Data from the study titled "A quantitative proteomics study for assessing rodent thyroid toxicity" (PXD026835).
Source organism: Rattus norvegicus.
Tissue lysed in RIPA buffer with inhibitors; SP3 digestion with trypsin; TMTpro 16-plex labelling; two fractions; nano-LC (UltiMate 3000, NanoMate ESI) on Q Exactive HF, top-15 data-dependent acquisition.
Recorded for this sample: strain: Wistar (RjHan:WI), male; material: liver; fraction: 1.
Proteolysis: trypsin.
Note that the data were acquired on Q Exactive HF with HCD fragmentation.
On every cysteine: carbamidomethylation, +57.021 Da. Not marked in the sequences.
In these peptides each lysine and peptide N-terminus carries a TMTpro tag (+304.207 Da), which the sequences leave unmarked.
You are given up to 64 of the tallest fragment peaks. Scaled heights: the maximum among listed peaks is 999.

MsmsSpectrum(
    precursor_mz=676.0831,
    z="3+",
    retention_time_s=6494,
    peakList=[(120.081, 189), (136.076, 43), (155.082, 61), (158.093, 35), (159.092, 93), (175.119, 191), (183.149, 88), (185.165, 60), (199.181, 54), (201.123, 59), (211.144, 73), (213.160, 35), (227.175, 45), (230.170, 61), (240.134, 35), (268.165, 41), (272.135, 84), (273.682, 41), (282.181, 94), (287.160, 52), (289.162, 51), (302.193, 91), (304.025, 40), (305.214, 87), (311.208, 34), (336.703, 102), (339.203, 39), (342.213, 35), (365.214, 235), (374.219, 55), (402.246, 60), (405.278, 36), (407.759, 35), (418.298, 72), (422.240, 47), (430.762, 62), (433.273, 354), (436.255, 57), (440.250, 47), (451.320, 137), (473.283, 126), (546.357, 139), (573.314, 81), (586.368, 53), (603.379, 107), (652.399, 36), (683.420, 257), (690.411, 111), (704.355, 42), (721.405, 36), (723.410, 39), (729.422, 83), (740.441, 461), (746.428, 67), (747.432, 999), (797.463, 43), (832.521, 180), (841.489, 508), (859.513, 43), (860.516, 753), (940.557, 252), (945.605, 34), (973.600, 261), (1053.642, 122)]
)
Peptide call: QLGSGLLLVTGPLALNR
Match probability: 99%
Mods: only the fixed ones
Chemical formula: C85[13C]7H161N23[15N]2O25
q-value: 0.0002
Observed mass: 2025.227 Da
Marked peaks: b5 at 747.432, b6 at 860.516, y8 at 841.489, y7 at 740.441, b1 at 433.273, b7 at 973.600, y6 at 683.420, y9 at 940.557, y1 at 175.119, a6 at 832.521, b2 at 546.357, y4 at 473.283, y10 at 1053.642, b4 at 690.411, b3 at 603.379, internal PLA at 282.181, internal PL-28 at 183.149, intact tag at 305.214, y2-17 at 272.135, b5-18 at 729.422, internal PL at 211.144, internal GP at 155.082, internal LV-28 at 185.165, y3 at 402.246, internal VT at 201.123, internal LL-28 at 199.181, y5 at 586.368, y2 at 289.162, internal LL at 227.175, internal GPL at 268.165, internal GPLA at 339.203, y7-17 at 723.410, a1 at 405.278, y6^2 at 342.213, internal LV at 213.160, y1-17 at 158.093, a7 at 945.605